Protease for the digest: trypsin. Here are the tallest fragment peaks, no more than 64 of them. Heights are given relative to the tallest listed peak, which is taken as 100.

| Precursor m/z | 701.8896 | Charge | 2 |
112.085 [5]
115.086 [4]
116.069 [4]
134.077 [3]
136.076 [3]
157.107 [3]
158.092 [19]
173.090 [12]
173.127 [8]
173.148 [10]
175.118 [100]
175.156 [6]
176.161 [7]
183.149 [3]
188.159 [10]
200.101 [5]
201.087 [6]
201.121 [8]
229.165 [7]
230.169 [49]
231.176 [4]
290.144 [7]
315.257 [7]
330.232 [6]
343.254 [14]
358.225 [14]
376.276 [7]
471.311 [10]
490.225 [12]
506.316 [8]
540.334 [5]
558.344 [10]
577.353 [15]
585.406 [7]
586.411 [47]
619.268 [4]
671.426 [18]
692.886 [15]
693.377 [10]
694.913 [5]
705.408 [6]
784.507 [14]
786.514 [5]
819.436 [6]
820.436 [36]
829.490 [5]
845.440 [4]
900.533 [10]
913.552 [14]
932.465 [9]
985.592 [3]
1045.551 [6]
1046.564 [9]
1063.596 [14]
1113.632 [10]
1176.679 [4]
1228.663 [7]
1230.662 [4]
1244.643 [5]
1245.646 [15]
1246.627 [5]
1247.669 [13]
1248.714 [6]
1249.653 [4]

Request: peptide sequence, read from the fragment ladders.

Since the precursor at m/z 701.8896 has charge 2+, its neutral mass is 1401.765 Da.

In the y series, reading runs from the C-terminus and begins at water plus a proton (19.018):
y1 175.118: +156.100 = R
y2 290.144: +115.026 = D
y4 490.225: +200.081 = maybe A + E; order not shown
y5 619.268: +129.043 = E
y7 845.440: +226.172 = perhaps L/I + L/I
y8 932.465: +87.025 = S
y9 1045.551: +113.086 = L/I
MH+ minus the last y ion: 357.22 = Q with the terminal +229.16

b series, read from the N-terminus, starting from a proton (1.007):
b1 358.225: +357.218 = Q with the terminal +229.16
b2 471.311: +113.086 = L/I
b3 558.344: +87.033 = S
b4 671.426: +113.082 = L/I
b5 784.507: +113.081 = L/I
b6 913.552: +129.045 = E
b8 1113.632: +200.080 = maybe A + E; order not shown
b9 1228.663: +115.031 = D
Delta mass, final b ion to full peptide (MH+ minus water): 156.10 = R

Reading, N- to C-terminus: [TMT6plex]-QLSLLE<gap 200.080>DR (unresolved stretches are given as masses). I and L are not distinguished.

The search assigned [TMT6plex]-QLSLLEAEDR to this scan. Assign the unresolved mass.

AE accounts for the 200.080 gap (calc. 200.080).
Calculated mass 1401.767 Da; observed 1401.765 Da.

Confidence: almost certain, 99%
Labelled peaks:
175.118,y1+
290.144,y2+
490.225,y4+
619.268,y5+
845.440,y7+
932.465,y8+
1045.551,y9+
358.225,b1+
471.311,b2+
558.344,b3+
671.426,b4+
784.507,b5+
913.552,b6+
1113.632,b8+
1228.663,b9+
157.107,y1-H2O+
158.092,y1-NH3+
540.334,b3-H2O+
330.232,a1+
692.886,precursor-H2O++
693.377,precursor-NH3++
173.090,internal EA-CO
173.127,internal LS-CO
201.087,internal EA
201.121,internal LS
112.085,imm(R-NH3)
230.169,tag ion